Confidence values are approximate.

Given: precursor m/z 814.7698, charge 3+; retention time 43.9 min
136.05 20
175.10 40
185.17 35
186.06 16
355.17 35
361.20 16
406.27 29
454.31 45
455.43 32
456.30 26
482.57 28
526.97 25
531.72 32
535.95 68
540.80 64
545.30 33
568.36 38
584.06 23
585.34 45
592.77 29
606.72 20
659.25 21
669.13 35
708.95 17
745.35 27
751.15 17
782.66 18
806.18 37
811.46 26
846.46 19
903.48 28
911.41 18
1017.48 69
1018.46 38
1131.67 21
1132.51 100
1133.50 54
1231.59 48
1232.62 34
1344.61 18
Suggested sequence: RVVVNKDSTVIVDGGGTAEAIADR
Confidence: 99%
Not ruled out: -
Modified residues: none | Chemical formula: C102H176N32O37 | Mass error: +0.1 ppm | Explained intensity: 53% | Bond coverage: 14 of 23 | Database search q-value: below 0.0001 | Source protein: Chaperonin GroEL 1 (groEL1, A0QSS4)
Ions assigned:
- 175.10: y1
- 355.17: b3
- 361.20: y3
- 406.27: b7(2+)
- 454.31: b4
- 545.30: y5
- 568.36: b5
- 606.72: b11(2+)
- 745.35: y7
- 811.46: b7
- 846.46: y8
- 903.48: y9
- 1017.48: y11
- 1018.46: y11 13C
- 1132.51: y12
- 1133.50: y12 13C
- 1231.59: y13
- 1232.62: y13 13C
- 1344.61: y14

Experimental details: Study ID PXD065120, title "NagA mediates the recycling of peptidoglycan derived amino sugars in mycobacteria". Taxonomy: Mycolicibacterium smegmatis. Sample details: material: whole cells; medium: Middlebrook 7H9; time: mid-exponential phase (OD600 0.8); genotype: wild type. Proteins were subjected to digestion with trypsin. The instrument used was Orbitrap Fusion. Fragments were measured at unit resolution, so match them within 0.5 m/z.